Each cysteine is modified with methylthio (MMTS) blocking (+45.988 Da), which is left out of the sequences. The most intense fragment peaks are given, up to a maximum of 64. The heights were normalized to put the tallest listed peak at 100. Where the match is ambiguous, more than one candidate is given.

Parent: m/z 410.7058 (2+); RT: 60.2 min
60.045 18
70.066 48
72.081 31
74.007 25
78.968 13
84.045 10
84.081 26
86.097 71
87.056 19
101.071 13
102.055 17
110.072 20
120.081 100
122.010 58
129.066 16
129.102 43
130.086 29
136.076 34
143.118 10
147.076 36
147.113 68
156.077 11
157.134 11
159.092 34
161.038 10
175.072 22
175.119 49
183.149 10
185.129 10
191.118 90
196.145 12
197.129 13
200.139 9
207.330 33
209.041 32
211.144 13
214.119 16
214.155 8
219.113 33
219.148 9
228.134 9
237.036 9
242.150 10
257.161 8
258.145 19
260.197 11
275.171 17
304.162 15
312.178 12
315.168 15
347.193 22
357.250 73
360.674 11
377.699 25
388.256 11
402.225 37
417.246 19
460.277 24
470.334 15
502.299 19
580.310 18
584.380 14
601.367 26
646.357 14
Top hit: CSNLPLK
Match probability: 0.98
Alternative assignments: none in contention
Elemental formula: C34H61N9O10S2; Theoretical neutral mass: 819.3983 Da; Mass error: -1.5 ppm; Backbone bonds with an ion: 5 of 6; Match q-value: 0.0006; Organism: Mus musculus; Observed mass: 819.397 Da
Peaks accounted for: 147.113 = y1, 260.197 = y2, 357.250 = y3, 470.334 = y4, 584.380 = y5, 237.036 = b2, 129.102 = y1-H2O, 130.086 = y1-NH3, 122.010 = a1, 209.041 = a2, 315.168 = int. SNL, 60.045 = imm. S, 70.066 = imm. P, 84.081 = imm. K-NH3, 86.097 = imm. L/I, 87.056 = imm. N

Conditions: Biological source: Mus musculus. Digestion enzyme: trypsin. How were the ions fragmented? By HCD.